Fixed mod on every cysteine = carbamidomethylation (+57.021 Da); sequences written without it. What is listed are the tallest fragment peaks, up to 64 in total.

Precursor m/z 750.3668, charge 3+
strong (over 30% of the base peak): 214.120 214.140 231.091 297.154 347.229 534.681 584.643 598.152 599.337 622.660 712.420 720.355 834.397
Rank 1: KLEEVLSTEGAEENGNSDK(+72.02)K (40%)
Observed mass: 2248.079 Da
Explained peaks:
y2+ 347.229
b5+ 599.337
b6+ 712.420
y6+ 720.355
y7+ 834.397

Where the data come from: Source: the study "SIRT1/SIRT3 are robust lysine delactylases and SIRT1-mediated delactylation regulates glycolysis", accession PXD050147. Organism: Homo sapiens. The sample: strain: HepG2; material: cells; health: hepatoblastoma; genotype: SIRT1 knockout; extract: lysine lactylation peptide enrichment (pan anti-Kla). The digestion used trypsin. Spectra were acquired by HCD fragmentation; the instrument was Q Exactive HF.